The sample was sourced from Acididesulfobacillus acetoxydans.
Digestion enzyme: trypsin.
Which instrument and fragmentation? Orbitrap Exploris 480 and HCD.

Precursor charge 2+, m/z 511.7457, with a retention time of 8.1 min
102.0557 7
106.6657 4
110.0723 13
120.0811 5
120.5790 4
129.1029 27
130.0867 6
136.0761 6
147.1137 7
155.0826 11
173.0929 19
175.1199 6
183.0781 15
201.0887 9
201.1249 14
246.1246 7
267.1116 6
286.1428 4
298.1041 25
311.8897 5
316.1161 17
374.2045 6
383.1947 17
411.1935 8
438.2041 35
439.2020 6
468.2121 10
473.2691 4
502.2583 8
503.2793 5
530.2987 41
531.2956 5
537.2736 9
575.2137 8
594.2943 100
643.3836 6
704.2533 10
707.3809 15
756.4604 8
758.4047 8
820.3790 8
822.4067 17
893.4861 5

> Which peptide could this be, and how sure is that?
{"EADIGVSM[+15.9949]GK": 0.99}

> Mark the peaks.
- 102.0557: a1
- 129.1029: y1-H2O
- 130.0867: y1-NH3
- 147.1137: y1
- 173.0929: a2
- 183.0781: b2-H2O
- 201.0887: b2
- 286.1428: internal DIG
- 298.1041: b3-H2O
- 316.1161: b3
- 374.2045: y4-CH4SO
- 411.1935: b4-H2O
- 438.2041: y4
- 468.2121: b5-H2O
- 530.2987: y6-CH4SO
- 537.2736: y5
- 594.2943: y6
- 643.3836: y7-CH4SO
- 707.3809: y7
- 758.4047: y8-CH4SO
- 822.4067: y8